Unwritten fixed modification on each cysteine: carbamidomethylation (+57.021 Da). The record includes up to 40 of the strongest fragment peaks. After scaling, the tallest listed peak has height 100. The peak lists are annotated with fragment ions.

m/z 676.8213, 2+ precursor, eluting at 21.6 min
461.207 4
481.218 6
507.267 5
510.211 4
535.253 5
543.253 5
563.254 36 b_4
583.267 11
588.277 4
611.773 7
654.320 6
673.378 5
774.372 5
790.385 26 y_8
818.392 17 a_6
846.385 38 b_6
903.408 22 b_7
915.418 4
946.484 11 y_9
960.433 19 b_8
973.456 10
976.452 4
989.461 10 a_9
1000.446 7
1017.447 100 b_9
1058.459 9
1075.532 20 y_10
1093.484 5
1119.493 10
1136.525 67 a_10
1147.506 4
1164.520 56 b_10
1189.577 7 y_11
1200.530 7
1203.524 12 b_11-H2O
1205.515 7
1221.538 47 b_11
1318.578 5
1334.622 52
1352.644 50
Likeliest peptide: YNERPWGGGFGL
Chance of being right: 0.99
Could also be: none found
Elemental formula: C63H85N17O17 | Monoisotopic mass: 1351.6309 Da | Mass error: -2.1 ppm | Bond coverage: 10 of 11 | Precursor neutral mass: 1351.628 Da | Specificity: one end was not made by the enzyme | Residues the ladder does not order: P5-W6

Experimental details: Peptides were generated by digestion with trypsin. Instrument | timsTOF Pro.